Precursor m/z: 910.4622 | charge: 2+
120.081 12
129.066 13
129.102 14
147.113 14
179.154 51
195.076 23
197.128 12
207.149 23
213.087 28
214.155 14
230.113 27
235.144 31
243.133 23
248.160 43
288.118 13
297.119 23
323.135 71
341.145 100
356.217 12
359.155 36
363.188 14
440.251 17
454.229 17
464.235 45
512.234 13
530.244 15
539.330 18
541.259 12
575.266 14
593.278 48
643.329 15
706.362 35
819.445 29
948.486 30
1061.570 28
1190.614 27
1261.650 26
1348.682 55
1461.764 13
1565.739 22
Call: ETQLSAEIELLETDTK (confident)
Calculated monoisotopic mass: 1818.9099 Da
Bonds covered: 13 of 15
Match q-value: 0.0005
Order taken from the database: E1-Q3
Matched peaks:
- b3-H2O, 341.145
- y12, 1348.682
- y5, 593.278
- y4, 464.235
- y2, 248.160
- b3, 359.155
- y6, 706.362
- y8, 948.486
- y7, 819.445
- b2-H2O, 213.087
- y9, 1061.570
- y10, 1190.614
- TQ internal, 230.113
- y11, 1261.650
- EI internal, 243.133
- b4-H2O, 454.229
- y1, 147.113
- y1-H2O, 129.102
- y5-H2O, 575.266
- y3, 363.188
- y13, 1461.764
- SAE internal, 288.118
- b5-H2O, 541.259
- IEL internal, 356.217

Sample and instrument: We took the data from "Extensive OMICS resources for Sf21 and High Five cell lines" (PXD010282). Species in the dataset: Spodoptera frugiperda and Trichoplusia ni. Sample conditions: strain: Sf21; material: cells; extract: tryptic peptides, high pH reversed-phase prefractionated; method: MaxQuant Andromeda peak list, HCD FTMS. Cleavage enzyme: trypsin. These are deconvoluted peaks, so an ion of higher charge, the precursor included, can appear at its 1+ m/z.